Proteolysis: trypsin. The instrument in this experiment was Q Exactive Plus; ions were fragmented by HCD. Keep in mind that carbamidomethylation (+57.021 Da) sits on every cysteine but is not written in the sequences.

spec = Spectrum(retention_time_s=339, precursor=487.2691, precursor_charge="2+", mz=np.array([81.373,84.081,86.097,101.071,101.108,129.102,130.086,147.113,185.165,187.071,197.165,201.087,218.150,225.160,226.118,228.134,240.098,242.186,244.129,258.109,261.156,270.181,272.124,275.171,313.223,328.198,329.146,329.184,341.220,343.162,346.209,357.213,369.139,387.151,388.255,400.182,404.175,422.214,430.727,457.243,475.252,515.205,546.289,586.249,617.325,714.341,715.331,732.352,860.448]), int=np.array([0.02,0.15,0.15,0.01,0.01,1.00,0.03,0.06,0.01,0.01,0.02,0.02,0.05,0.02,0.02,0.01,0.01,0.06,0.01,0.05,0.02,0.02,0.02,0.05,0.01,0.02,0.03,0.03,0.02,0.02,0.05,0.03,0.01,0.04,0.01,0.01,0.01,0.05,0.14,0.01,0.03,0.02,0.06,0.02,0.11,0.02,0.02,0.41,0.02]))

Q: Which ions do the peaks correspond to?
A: 147.113 -> y1 +K, 218.150 -> y2 +A, 346.209 -> y3 +Q, 475.252 -> y4 +E, 546.289 -> y5 +A, 617.325 -> y6 +A, 732.352 -> y7 +D, 860.448 -> y8 +K, 430.727 -> y8^2, 242.186 -> b2 +LK, 357.213 -> b3 +D, 129.102 -> y1-18, 130.086 -> y1-17, 328.198 -> y3-18, 329.184 -> y3-17, 457.243 -> y4-18, 714.341 -> y7-18, 715.331 -> y7-17, 422.214 -> y8-17^2, 225.160 -> b2-17, 187.071 -> int. DA, 201.087 -> int. AE, 240.098 -> int. EQ-18, 244.129 -> int. KD, 258.109 -> int. EQ, 272.124 -> int. AAE, 329.146 -> int. AEQ, 387.151 -> int. DAAE, 400.182 -> int. AAEQ, 84.081 -> imm K-17, 86.097 -> imm L/I, 101.071 -> imm Q, 101.108 -> imm K

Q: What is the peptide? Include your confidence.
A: LKDAAEQAK (confidence 99%)